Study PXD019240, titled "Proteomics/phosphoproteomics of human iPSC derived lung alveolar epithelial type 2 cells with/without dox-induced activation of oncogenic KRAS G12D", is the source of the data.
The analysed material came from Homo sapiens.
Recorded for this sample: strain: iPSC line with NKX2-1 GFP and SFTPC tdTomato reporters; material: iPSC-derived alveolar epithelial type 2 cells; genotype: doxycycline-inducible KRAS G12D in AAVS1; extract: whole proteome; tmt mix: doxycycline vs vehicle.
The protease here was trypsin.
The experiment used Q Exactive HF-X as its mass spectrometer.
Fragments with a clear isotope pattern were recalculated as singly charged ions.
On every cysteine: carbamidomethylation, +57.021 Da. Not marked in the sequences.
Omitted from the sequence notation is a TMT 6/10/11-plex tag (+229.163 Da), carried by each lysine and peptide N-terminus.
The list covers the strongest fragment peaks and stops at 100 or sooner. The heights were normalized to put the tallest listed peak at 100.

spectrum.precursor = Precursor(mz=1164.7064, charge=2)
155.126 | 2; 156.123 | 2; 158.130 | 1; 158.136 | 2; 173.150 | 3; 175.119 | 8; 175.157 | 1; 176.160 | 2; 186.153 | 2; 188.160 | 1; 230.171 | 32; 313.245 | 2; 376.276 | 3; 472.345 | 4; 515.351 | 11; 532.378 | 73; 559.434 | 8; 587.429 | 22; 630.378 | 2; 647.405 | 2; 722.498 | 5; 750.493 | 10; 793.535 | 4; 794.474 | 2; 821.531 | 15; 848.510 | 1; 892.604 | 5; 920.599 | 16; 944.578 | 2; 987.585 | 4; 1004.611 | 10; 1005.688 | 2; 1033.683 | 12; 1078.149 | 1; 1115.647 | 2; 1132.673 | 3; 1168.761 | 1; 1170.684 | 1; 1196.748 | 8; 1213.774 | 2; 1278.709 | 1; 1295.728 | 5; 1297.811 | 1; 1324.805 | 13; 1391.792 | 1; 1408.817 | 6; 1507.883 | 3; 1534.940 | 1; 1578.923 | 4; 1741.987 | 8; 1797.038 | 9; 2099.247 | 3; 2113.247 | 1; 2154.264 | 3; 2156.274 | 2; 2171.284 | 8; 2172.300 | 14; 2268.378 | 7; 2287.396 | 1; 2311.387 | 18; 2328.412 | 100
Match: KYAVLYQPLFDKR 0.99
PTMs: only the fixed ones; Elemental formula: C103[13C]12H181N22[15N]3O25; Calculated mass: 2327.3974 Da; Intensity explained: 81%; Backbone bonds with an ion: 11 of 12; Source protein: Nucleosome assembly protein 1-like 1 (NAP1L1, P55209); Position in protein: 105-117; Protein's organism: Homo sapiens; Neutral mass: 2327.398 Da
Assignments: {"175.119": "y1", "532.378": "y2", "647.405": "y3", "794.474": "y4", "1004.611": "y6", "1132.673": "y7", "1295.728": "y8", "1408.817": "y9", "1507.883": "y10", "1578.923": "y11", "1741.987": "y12", "587.429": "b1", "750.493": "b2", "821.531": "b3", "920.599": "b4", "1033.683": "b5", "1196.748": "b6", "1324.805": "b7", "1534.940": "b9", "1797.038": "b11", "515.351": "y2-NH3", "630.378": "y3-NH3", "987.585": "y6-NH3", "1115.647": "y7-NH3", "1278.709": "y8-NH3", "1391.792": "y9-NH3", "559.434": "a1", "722.498": "a2", "793.535": "a3", "892.604": "a4", "1005.688": "a5", "2328.412": "precursor", "230.171": "intact tag"}